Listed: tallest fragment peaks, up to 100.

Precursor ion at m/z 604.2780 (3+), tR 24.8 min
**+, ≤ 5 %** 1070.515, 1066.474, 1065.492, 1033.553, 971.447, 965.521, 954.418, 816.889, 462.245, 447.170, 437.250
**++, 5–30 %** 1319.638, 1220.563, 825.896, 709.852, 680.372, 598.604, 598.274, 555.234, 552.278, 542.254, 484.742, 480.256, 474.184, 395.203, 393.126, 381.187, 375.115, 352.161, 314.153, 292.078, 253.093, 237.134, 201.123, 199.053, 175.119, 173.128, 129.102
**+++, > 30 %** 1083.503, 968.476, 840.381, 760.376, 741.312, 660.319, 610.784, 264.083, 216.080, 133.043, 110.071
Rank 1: C(+57.02)MTVVHDKVWC(+57.02)GYR
Confidence: 99%
Molecular formula: C78H119N23O21S3
Monoisotopic mass: 1809.8113 Da
Mass error: +0.5 ppm
Intensity explained: 82%
Bond coverage: 12 of 13
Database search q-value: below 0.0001
Source protein: C-Jun-amino-terminal kinase-interacting protein 4 (SPAG9, O60271)
Residues: 1052-1065
Measured neutral mass: 1809.812 Da
Stretches of unproven order: G12-Y13
Interpreted peaks:
y1	175.12
y3	395.20
y4	555.23
y5	741.31
y6	840.38
y7	968.48
y7(2+)	484.74
y8	1083.50
y8(2+)	542.25
y9	1220.56
y9(2+)	610.78
y10	1319.64
y10(2+)	660.32
y11(2+)	709.85
y12(2+)	760.38
y13(2+)	825.90
b2	292.08
b3	393.13
b8	971.45
b9	1070.52
y8-H2O	1065.49
y8-NH3	1066.47
y13-H2O(2+)	816.89
b3-H2O	375.12
b4-H2O	474.18
b8-NH3	954.42
a1	133.04
a2	264.08
precursor-H2O(3+)	598.27
precursor-NH3(3+)	598.60
internal-TV-CO	173.13
internal-TV	201.12
internal-VH	237.13
internal-HD	253.09
internal-VHD	352.16
internal-HDK	381.19
internal-TVVH	437.25
internal-VHDK	480.26
imm. H	110.07

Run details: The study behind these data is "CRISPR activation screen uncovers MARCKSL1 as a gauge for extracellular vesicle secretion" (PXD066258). Source species: Homo sapiens. The study asks how cells balance plasma membrane budding and late endosome fusion in extracellular vesicle release, following up a CRISPRa screen that identified MARCKSL1 as a regulator of CD63 surface display. These runs are gel bands from TurboID proximity biotinylation pull-downs used to find MARCKSL1 interaction partners in human cells. The digesting enzyme was trypsin. The technique used to fragment the peptides was HCD.